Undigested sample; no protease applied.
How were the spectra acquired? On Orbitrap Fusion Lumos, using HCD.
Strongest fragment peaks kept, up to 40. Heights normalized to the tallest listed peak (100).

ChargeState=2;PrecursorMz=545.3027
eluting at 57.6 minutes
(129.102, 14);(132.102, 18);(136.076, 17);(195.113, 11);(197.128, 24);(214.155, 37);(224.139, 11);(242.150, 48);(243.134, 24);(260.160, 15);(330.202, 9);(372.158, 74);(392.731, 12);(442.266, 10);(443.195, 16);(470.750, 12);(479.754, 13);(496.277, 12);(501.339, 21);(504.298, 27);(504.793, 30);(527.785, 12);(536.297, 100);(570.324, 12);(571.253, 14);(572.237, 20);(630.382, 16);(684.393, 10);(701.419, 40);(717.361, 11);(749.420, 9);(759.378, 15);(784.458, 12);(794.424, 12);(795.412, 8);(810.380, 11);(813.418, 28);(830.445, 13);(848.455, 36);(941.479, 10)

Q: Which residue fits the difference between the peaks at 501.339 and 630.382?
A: gap=129.043; residue=glutamate (E); residue mass=129.043

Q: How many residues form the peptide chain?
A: Number of residues: 9.

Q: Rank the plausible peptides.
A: QLM(ox)AEKLQL (confidence 99%)

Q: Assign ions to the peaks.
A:
132.10 y1
214.16 a2
224.14 b2-H2O
242.15 b2
243.13 y2-NH3
260.16 y2
372.16 b3-NH3
442.27 AEKL internal
443.20 b4-NH3
470.75 b8-H2O++
479.75 b8++
501.34 y4
536.30 precursor-H2O++
571.25 b5-H2O
572.24 b5-NH3
630.38 y5
684.39 y6-NH3
701.42 y6
717.36 b6
784.46 y7-CH4SO
813.42 b7-NH3
830.45 b7
848.46 y7
941.48 b8-NH3

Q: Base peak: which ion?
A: Peak at m/z 536.297, assigned precursor-H2O++: the whole peptide after loss of water.

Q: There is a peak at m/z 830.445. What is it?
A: The peak at m/z 830.445 comes from b7, that is, the first 7 residues (QLMAEKL), charge 1+.